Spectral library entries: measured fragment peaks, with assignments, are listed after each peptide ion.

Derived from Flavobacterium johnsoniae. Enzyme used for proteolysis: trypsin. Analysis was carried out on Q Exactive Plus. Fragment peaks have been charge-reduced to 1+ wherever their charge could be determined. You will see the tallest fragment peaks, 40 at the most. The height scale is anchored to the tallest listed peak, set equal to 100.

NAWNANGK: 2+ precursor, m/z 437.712
61.106 4
70.066 14
71.086 4
72.081 13
84.081 18 immonium K-NH3
86.097 100
87.056 8 a1
88.040 28
98.985 12
101.071 7
120.081 9
129.102 19 y1-H2O
130.087 9 y1-NH3
141.065 6
143.118 12
147.113 20 y1
158.093 31 a2
159.092 12 immonium W
171.113 9
186.088 9 b2
187.106 4 y2-NH3
191.118 6
210.026 8
210.951 4
248.161 4
268.108 4
279.097 4
318.179 5 y3
336.660 5 y6-NH3^2+
389.216 7 y4
419.720 4
433.243 5
503.257 16 y5
521.563 5
532.302 10
689.337 12 y6
704.348 7
761.380 48
770.363 8
985.453 16
Estimated probability: 99%